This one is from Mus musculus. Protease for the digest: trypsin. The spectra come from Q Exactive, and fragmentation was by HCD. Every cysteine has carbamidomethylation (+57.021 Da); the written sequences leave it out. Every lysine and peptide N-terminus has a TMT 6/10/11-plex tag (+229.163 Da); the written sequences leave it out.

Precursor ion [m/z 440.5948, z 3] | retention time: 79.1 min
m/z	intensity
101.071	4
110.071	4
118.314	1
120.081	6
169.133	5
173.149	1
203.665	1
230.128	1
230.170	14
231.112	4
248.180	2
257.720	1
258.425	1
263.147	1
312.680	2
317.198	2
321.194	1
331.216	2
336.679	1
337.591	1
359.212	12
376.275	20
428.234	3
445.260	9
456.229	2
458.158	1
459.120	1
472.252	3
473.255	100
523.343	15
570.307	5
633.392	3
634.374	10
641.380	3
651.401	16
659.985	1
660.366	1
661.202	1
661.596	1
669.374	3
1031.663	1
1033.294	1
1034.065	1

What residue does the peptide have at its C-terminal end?
Residue: lysine (K).

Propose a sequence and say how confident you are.
ENPVQFK (99%)

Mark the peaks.
y1 376.275, y2 523.343, y3 651.401, y6³⁺ 321.194, b1 359.212, b2 473.255, b3 570.307, b4 669.374, y3-H2O 633.392, y3-NH3 634.374, b2-NH3 456.229, a1 331.216, a2 445.260, a4 641.380, internal PVQF 472.252, immonium Q 101.071, immonium F 120.081, whole tag 230.170